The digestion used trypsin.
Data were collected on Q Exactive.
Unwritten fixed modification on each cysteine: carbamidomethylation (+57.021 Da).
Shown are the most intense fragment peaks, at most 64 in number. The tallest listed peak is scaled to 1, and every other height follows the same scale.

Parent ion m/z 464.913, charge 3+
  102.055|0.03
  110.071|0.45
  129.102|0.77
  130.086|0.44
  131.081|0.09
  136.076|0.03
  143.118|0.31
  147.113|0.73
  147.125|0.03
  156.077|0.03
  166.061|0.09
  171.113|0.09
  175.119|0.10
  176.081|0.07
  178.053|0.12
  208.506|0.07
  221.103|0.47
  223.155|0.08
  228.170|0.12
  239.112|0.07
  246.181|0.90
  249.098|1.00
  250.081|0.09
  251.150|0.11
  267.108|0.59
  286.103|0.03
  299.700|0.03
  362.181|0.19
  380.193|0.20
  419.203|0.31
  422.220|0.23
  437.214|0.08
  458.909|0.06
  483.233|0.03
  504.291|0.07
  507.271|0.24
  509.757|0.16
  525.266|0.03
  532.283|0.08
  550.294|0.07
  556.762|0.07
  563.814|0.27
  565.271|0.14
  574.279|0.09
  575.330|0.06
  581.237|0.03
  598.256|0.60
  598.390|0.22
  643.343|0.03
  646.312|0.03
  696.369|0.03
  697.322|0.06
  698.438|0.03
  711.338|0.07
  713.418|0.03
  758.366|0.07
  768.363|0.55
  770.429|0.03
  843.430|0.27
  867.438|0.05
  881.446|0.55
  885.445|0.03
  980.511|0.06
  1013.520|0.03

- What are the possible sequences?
  EHLGLPNRDDVK, probability 0.99

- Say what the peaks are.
  147.11: y(1), 246.18: y(2), 843.43: y(7), 422.22: y(7)^2, 507.27: y(9)^2, 563.81: y(10)^2, 267.11: b(2), 380.19: b(3), 437.21: b(4), 550.29: b(5), 574.28: b(10)^2, 129.10: y(1)-H2O, 130.09: y(1)-NH3, 228.17: y(2)-H2O, 249.10: b(2)-H2O, 362.18: b(3)-H2O, 419.20: b(4)-H2O, 532.28: b(5)-H2O, 565.27: b(10)-H2O^2, 102.06: a(1), 239.11: a(2), 458.91: precursor-H2O^3, 143.12: internal LG-CO, 171.11: internal LG, 223.16: internal HL-CO, 251.15: internal HL, 483.23: internal PNRD, 598.26: internal PNRDD, 697.32: internal PNRDDV, 110.07: immonium H

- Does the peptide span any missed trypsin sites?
  Yes, 1; the enzyme did not cut after R8.

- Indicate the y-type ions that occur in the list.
  y1, y2, y7, y9 and y10.

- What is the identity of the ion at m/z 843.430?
  That's y(7) at m/z 843.430, in other words the last 7 residues (PNRDDVK), charge 1+.